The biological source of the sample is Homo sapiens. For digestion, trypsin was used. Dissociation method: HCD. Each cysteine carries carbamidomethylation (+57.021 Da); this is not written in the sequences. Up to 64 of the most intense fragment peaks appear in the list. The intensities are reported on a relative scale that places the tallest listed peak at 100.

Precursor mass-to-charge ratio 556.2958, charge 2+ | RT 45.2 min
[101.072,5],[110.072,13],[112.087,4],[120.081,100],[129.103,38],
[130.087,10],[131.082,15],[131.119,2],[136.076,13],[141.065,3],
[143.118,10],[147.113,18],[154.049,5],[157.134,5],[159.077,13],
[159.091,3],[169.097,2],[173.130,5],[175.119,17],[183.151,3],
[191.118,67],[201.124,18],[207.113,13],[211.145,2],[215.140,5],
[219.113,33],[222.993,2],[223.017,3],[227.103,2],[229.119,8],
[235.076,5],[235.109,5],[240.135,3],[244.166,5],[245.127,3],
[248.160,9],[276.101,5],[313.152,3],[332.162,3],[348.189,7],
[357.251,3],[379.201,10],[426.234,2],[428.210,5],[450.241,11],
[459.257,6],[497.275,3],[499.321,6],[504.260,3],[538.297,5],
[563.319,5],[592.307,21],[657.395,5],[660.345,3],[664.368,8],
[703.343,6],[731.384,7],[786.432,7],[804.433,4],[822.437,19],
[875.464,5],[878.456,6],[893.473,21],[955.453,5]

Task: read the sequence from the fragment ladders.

The uncharged mass of the precursor at m/z 556.2958 (2+) is 1110.577 Da.

y ladder from the C-terminus, baseline water + proton = 19.018:
y1 147.113: +128.095 = K
y2 248.160: +101.047 = T
y3 379.201: +131.041 = M
y4 450.241: +71.040 = A
y5 563.319: +113.078 = L/I
y6 664.368: +101.049 = T
y8 822.437: +158.069 = possibly A + S, or G + T
y9 893.473: +71.036 = A
Last y ion to whole peptide (MH+): 218.11 = possibly A + F

These singly charged ions give only part of the sequence: <218.11>A<158.069>TLAMTK. Read L as L or I.

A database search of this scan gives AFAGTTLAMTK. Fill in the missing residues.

AF weighs 218.106, for the gap of 218.11.
GT weighs 158.069, for the gap of 158.069.
Its calculated mass is 1110.574 Da, and the precursor gives 1110.577.

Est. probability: 99%
Ions assigned:
* 120.081 = immonium F
* 129.103 = y1-H2O
* 130.087 = y1-NH3
* 131.082 = GT-CO internal
* 141.065 = GT-H2O internal
* 147.113 = y1
* 159.077 = GT internal
* 191.118 = a2
* 215.140 = TL internal
* 219.113 = b2
* 248.160 = y2
* 379.201 = y3
* 450.241 = y4
* 563.319 = y5
* 664.368 = y6
* 804.433 = y8-H2O
* 822.437 = y8
* 875.464 = y9-H2O
* 893.473 = y9